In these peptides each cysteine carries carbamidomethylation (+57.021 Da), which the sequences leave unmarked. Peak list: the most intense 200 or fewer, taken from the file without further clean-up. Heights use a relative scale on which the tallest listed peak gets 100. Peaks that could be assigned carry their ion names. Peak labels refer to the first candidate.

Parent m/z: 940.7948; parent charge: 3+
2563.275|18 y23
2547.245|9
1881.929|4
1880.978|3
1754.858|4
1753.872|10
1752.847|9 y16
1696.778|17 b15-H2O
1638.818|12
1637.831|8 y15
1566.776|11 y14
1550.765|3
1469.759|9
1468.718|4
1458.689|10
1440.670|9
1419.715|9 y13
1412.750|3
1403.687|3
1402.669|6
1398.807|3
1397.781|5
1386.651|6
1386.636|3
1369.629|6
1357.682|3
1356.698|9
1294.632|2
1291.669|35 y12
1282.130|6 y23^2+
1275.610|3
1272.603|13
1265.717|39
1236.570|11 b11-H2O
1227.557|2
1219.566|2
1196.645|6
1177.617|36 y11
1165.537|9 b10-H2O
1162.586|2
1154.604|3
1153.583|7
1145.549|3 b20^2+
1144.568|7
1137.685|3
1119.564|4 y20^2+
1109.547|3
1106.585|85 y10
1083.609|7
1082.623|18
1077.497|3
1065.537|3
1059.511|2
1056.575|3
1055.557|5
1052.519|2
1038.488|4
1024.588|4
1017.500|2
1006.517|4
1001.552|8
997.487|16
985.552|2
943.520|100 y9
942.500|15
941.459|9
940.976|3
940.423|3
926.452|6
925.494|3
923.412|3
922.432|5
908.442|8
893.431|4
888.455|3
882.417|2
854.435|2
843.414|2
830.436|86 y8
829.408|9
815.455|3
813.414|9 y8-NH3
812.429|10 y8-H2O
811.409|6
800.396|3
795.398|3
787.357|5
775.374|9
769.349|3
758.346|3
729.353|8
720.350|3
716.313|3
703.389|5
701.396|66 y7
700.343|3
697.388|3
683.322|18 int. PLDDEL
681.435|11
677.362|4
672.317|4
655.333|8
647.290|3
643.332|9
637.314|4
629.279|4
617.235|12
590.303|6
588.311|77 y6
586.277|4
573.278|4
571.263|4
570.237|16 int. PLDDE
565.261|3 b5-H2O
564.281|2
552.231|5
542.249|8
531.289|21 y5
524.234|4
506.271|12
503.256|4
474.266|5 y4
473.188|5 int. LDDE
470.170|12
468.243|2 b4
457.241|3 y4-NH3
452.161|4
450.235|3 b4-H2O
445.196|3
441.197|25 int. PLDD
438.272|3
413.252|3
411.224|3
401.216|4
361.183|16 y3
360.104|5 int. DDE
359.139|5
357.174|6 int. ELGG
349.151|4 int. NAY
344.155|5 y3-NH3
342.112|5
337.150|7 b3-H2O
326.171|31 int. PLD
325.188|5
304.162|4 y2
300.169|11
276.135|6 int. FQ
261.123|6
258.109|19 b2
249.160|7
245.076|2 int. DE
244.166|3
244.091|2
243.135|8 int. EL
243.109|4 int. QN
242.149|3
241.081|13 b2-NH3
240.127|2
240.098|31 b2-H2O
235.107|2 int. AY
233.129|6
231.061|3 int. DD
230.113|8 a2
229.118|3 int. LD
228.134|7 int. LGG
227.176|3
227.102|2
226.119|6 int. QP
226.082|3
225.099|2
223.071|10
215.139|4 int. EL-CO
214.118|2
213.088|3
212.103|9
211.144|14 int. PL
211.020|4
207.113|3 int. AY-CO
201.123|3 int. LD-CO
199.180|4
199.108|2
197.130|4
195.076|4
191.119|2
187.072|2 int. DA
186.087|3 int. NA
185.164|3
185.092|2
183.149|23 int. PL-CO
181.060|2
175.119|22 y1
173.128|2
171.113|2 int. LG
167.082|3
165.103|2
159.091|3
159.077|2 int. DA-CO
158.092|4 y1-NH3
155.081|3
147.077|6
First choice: EQPLDDELKDAFQNAYLELGGLGER, near certain, 99%
Calculated monoisotopic mass: 2819.3614 Da
Mass error: +0.4 ppm
Explained intensity: 58%

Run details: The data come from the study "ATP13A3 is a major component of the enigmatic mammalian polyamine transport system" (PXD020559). Biological source: Cricetulus griseus. Experimental condition: strain: CHO cells; material: cells; extract: membrane fraction. Proteins were subjected to digestion with trypsin. Instrument: Q Exactive HF. Where isotope peaks gave a fragment's charge, it was converted to its singly charged m/z.